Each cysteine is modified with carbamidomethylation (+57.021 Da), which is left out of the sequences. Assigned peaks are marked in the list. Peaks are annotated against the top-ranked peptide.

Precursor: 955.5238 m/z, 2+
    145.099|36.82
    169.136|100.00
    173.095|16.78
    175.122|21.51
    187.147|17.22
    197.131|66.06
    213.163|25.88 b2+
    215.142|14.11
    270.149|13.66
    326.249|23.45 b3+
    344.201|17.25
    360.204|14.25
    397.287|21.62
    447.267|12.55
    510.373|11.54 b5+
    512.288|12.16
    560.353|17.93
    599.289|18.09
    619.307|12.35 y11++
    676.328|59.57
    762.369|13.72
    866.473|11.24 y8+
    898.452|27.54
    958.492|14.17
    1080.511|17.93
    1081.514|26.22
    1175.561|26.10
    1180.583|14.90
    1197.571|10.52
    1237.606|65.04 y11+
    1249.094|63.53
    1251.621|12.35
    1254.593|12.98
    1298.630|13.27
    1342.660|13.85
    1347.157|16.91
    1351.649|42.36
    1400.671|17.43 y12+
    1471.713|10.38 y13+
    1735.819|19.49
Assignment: VLILAYPCNPTGVTYTK, probability 0.90
Modifications: only the fixed ones; Molecular formula: C88H140N20O25S; Matched intensity: 18%; Backbone bonds with an ion: 6 of 16; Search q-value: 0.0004; Neutral mass: 1909.033 Da

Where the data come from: Sample details: material: bacterial cells; medium: meat simulation medium; time: exponential growth phase. Enzymatic digestion was performed using trypsin. These are HCD spectra acquired on Q Exactive HF-X.